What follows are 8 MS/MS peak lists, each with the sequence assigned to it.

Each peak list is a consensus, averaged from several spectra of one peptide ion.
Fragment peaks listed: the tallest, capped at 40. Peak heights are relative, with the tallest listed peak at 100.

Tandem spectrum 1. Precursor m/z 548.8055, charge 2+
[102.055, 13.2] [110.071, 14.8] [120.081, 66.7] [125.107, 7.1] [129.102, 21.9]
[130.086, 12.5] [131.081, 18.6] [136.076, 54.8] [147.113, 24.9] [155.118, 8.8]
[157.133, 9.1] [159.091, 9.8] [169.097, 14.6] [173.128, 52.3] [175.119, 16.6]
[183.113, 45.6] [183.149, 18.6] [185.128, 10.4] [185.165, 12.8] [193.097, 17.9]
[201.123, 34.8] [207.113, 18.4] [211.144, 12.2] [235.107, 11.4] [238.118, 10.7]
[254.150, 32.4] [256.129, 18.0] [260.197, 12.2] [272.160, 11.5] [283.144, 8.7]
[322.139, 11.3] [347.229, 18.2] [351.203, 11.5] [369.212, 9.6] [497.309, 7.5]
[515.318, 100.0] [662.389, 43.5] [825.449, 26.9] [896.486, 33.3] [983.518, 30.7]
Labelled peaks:
| m/z | ion |
|---|---|
| 147.113 | y1 +K |
| 260.197 | y2 +L |
| 347.229 | y3 +S |
| 515.318 | y5 +PA |
| 662.389 | y6 +F |
| 825.449 | y7 +Y |
| 896.486 | y8 +A |
| 983.518 | y9 +S |
| 201.123 | b2 +LS |
| 272.160 | b3 +A |
| 129.102 | y1-H2O |
| 130.086 | y1-NH3 |
| 497.309 | y5-H2O |
| 183.113 | b2-H2O |
| 254.150 | b3-H2O |
| 173.128 | a2 |
| 169.097 | internal PA |
| 207.113 | internal AY-CO |
| 235.107 | internal AY |
| 238.118 | internal PAS-H2O |
| 256.129 | internal PAS |
| 322.139 | internal SAY |
| 369.212 | internal PASL |
| 120.081 | imm F |
| 136.076 | imm Y |
Proposed sequence: LSAYFPASLK [99%]
Molecular formula: C53H81N11O14
Cleavages seen: 8 of 9
Species: Escherichia coli

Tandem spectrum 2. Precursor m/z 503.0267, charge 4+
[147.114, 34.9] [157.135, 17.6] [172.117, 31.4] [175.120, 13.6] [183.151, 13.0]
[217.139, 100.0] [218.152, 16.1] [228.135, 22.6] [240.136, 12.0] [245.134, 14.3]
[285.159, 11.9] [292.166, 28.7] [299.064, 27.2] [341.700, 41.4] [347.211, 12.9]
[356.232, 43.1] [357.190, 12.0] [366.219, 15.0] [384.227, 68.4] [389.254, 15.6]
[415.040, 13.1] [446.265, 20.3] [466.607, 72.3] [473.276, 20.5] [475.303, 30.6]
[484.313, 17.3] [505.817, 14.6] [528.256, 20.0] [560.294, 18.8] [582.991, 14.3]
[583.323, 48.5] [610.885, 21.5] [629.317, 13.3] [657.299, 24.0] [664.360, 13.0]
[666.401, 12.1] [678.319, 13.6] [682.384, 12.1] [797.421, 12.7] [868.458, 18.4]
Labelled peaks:
| m/z | ion |
|---|---|
| 147.114 | y1 +K |
| 218.152 | y2 +A |
| 446.265 | y4 +DI |
| 583.323 | y5 +H |
| 292.166 | y5^2+ |
| 341.700 | y6^2+ +V |
| 228.135 | y6^3+ |
| 797.421 | y7 +D |
| 868.458 | y8 +A |
| 245.134 | b2 +MI |
| 664.360 | b12^2+ |
| 560.294 | b15^3+ +VHD |
| 217.139 | a2 |
Proposed sequence: MIQKQLGKDVADVHDIAK [99%]
Molecular formula: C87H149N25O27S
Cleavages seen: 9 of 17
Species: Escherichia coli

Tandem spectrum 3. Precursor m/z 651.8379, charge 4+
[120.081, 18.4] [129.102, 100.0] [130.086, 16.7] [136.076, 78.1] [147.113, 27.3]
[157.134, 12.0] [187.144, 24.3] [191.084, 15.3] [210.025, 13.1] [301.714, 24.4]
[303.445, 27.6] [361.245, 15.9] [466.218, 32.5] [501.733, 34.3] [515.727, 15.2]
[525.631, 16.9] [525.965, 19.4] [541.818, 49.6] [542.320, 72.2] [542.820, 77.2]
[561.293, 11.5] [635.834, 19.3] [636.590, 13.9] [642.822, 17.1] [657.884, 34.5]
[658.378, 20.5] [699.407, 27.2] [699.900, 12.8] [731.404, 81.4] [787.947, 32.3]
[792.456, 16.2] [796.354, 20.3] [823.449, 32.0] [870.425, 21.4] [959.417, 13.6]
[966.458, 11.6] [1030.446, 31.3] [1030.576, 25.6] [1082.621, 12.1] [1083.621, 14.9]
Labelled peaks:
| m/z | ion |
|---|---|
| 147.113 | y1 +K |
| 361.245 | y3 +TI |
| 301.714 | y5^2+ +LK |
| 1030.576 | y9 |
| 657.884 | y12^2+ +GVK |
| 731.404 | y13^2+ +M(+15.99) |
| 787.947 | y14^2+ +I |
| 525.631 | y14^3+ |
| 823.449 | y15^2+ +A |
| 796.354 | b6 |
| 959.417 | b7 +Y |
| 1030.446 | b8 +A |
| 515.727 | b8^2+ |
| 129.102 | y1-H2O |
| 130.086 | y1-NH3 |
| 699.407 | y13-CH4SO^2+ |
| 966.458 | b8-CH4SO |
| 635.834 | parent-CH4SO^4+ |
| 136.076 | imm Y |
| 525.965 | y14^3+ isotope |
| 658.378 | y12^2+ isotope |
| 699.900 | y13-CH4SO^2+ isotope |
Proposed sequence: M(+15.99)ELKDYYAIM(+15.99)GVKPTDDLKTIK [90%]
Molecular formula: C116H190N26O37S2
Cleavages seen: 9 of 21
Species: Escherichia coli

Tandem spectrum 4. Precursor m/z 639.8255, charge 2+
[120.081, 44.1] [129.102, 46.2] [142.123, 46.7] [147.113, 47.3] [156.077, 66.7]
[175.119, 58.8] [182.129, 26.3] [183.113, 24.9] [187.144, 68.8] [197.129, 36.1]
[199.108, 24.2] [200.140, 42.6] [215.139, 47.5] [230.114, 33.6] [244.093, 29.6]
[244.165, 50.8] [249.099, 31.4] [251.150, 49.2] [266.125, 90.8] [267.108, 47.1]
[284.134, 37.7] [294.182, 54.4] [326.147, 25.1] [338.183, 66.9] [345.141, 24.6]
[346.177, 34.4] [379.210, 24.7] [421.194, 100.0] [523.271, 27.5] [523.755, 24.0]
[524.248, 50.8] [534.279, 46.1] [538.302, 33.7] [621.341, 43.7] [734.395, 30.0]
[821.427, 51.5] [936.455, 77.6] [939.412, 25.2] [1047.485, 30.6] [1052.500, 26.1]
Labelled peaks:
| m/z | ion |
|---|---|
| 156.077 | y1 +H |
| 284.134 | y2 +Q |
| 421.194 | y3 +H |
| 534.279 | y4 +L |
| 734.395 | y6 +SL |
| 821.427 | y7 +S |
| 936.455 | y8 +D |
| 215.139 | b2 +LT |
| 266.125 | y2-H2O |
| 267.108 | y2-NH3 |
| 1047.485 | y9-NH3 |
| 523.755 | y9-H2O^2+ |
| 524.248 | y9-NH3^2+ |
| 197.129 | b2-H2O |
| 187.144 | a2 |
| 230.114 | internal TQ |
| 244.093 | internal QD |
| 251.150 | internal LH |
| 345.141 | internal TQD |
| 379.210 | internal LHQ |
Proposed sequence: LTQDSSLLHQH [99%]
Molecular formula: C54H87N17O19
Cleavages seen: 8 of 10
Species: Escherichia coli

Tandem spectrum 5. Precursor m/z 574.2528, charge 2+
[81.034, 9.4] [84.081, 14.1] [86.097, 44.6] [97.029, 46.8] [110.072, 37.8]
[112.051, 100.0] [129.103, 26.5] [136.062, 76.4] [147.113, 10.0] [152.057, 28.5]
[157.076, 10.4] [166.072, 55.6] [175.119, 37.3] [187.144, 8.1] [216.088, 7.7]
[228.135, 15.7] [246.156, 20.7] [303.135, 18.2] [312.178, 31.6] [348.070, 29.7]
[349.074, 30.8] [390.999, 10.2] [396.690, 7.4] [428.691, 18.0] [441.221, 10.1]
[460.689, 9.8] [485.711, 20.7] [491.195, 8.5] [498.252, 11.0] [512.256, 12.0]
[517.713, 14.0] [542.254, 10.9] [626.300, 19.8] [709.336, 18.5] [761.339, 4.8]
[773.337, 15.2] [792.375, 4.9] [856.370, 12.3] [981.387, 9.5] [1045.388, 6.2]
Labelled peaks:
| m/z | ion |
|---|---|
| 175.119 | y1 +R |
| 312.178 | y2 +H |
| 441.221 | y3 +E |
| 512.256 | y4 +A |
| 626.300 | y5 +N |
| 773.337 | y6 +M(+15.99) |
| 460.689 | y7^2+ +M(+15.99) |
| 517.713 | y8^2+ +N |
| 228.135 | b2 +LN |
| 709.336 | y6-CH4SO |
| 856.370 | y7-CH4SO |
| 428.691 | y7-CH4SO^2+ |
| 485.711 | y8-CH4SO^2+ |
| 542.254 | parent-CH4SO^2+ |
| 86.097 | imm L/I |
| 110.072 | imm H |
Proposed sequence: LNM(+15.99)M(+15.99)NAEHR [99%]
Molecular formula: C44H74N16O16S2
Cleavages seen: 8 of 8
Species: Escherichia coli

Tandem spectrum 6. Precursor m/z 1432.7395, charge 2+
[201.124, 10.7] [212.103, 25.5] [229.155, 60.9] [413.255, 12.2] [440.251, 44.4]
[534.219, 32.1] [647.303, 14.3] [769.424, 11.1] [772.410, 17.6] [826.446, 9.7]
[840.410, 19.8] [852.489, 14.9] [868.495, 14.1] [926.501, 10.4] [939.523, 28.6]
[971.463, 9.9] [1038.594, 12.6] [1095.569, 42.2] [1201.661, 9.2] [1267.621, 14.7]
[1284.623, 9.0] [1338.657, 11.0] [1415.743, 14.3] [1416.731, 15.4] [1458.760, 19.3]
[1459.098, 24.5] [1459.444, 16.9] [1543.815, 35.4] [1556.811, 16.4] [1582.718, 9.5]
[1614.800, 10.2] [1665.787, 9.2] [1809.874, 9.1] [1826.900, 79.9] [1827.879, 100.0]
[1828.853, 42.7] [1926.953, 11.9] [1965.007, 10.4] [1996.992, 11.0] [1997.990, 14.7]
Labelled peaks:
| m/z | ion |
|---|---|
| 840.410 | y7 |
| 1095.569 | y10 +GVV |
| 1267.621 | y12 +GN(+0.98) |
| 1338.657 | y13 +A |
| 1614.800 | y15 +YL |
| 1996.992 | y19 |
| 413.255 | b3 +LLW |
| 769.424 | b6 +VEQ |
| 868.495 | b7 +V |
| 939.523 | b8 +A |
| 1038.594 | b9 +V |
| 229.155 | y2-NH3 |
| 1997.990 | y19 isotope |
Proposed sequence: LLWVEQVAVPDYLAGN(+0.98)GVVYQTSDVK [90%]
Molecular formula: C132H202N30O41
Cleavages seen: 10 of 25

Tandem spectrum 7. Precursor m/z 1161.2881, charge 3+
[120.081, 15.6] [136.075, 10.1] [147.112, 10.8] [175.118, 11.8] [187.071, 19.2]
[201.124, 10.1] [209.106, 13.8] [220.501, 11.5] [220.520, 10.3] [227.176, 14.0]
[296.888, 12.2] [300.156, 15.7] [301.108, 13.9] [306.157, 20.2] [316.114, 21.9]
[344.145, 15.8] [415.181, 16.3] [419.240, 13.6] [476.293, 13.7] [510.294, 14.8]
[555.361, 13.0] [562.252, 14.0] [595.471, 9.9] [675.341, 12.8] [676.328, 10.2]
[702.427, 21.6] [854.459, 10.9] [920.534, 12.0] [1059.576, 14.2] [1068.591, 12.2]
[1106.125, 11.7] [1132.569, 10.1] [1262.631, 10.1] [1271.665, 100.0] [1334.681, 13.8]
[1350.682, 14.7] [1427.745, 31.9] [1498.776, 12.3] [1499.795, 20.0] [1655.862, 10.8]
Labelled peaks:
| m/z | ion |
|---|---|
| 175.118 | y1 +R |
| 555.361 | y5 |
| 702.427 | y6 +F |
| 1059.576 | y9 +EEV |
| 1271.665 | y11 +PD |
| 1427.745 | y13 +GV |
| 1498.776 | y14 +A |
| 227.176 | b2 +LL |
| 854.459 | b8-H2O |
| 1068.591 | b10-H2O |
| 510.294 | internal PGIIE |
| 120.081 | imm F |
| 1499.795 | y14 isotope |
Proposed sequence: LLQSETSLLTPGIIEMTGVAGVPDEEVFGPLLR [90%]
Molecular formula: C156H257N37O50S
Cleavages seen: 8 of 32

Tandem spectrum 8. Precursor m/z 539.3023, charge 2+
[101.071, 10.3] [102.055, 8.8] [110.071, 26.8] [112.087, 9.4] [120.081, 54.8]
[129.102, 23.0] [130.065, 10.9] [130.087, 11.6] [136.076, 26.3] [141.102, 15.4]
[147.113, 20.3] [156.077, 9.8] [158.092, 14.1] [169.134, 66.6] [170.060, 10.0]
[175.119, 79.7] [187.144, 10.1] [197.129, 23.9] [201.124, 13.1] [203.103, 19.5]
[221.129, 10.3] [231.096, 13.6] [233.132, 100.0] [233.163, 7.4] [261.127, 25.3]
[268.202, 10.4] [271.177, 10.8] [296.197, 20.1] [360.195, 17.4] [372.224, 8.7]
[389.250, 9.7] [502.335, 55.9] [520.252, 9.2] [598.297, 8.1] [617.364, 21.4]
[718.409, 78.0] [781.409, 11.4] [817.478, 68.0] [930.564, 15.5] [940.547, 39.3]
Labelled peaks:
| m/z | ion |
|---|---|
| 175.119 | y1 +R |
| 389.250 | y3 +TL |
| 502.335 | y4 +L |
| 617.364 | y5 +D |
| 718.409 | y6 +T |
| 817.478 | y7 +V |
| 930.564 | y8 +L |
| 261.127 | b2 +M(+15.99)L |
| 360.195 | b3 +V |
| 158.092 | y1-NH3 |
| 271.177 | y2-NH3 |
| 372.224 | y3-NH3 |
| 197.129 | b2-CH4SO |
| 296.197 | b3-CH4SO |
| 233.132 | a2 |
| 201.124 | internal VT |
| 112.087 | imm R-NH3 |
Proposed sequence: M(+15.99)LVTDLTLR [99%]
Molecular formula: C46H84N12O15S
Cleavages seen: 7 of 8
Species: Escherichia coli

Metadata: Organism of origin: Escherichia coli. These are HCD spectra.